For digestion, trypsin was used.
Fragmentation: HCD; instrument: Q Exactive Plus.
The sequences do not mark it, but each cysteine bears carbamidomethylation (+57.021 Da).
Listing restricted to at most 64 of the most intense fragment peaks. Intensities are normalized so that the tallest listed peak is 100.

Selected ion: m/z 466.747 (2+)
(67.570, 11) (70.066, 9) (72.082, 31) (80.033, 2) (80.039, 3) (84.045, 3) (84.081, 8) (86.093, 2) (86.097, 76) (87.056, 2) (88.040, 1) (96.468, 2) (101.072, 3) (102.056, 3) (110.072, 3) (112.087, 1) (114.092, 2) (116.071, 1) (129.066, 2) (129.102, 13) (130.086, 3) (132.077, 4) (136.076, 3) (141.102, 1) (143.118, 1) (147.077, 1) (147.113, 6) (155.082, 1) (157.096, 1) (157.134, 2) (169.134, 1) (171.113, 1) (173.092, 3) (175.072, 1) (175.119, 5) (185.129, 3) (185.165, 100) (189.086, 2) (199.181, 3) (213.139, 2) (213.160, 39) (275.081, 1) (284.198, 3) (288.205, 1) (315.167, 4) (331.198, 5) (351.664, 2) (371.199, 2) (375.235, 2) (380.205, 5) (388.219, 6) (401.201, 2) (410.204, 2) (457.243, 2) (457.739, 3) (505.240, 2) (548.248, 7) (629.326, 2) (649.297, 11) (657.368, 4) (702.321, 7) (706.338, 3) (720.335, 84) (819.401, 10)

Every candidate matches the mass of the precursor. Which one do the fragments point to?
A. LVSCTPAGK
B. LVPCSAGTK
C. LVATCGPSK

Answer C: LVATCGPSK. Matches among the b and y ions: 5 for A, 5 for B and 10 for C.

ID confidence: 0.99
Ions assigned: 147.113: y1+, 331.198: y3+, 388.219: y4+, 548.248: y5+, 649.297: y6+, 720.335: y7+, 819.401: y8+, 410.204: y8++, 213.160: b2+, 284.198: b3+, 129.102: y1-H2O+, 130.086: y1-NH3+, 702.321: y7-H2O+, 351.664: y7-H2O++, 401.201: y8-H2O++, 185.165: a2+, 457.739: precursor-H2O++, 143.118: internal VA-CO, 155.082: internal GP, 171.113: internal VA, 173.092: internal AT, 70.066: imm(P), 72.082: imm(V), 84.081: imm(K-NH3), 86.097: imm(L/I)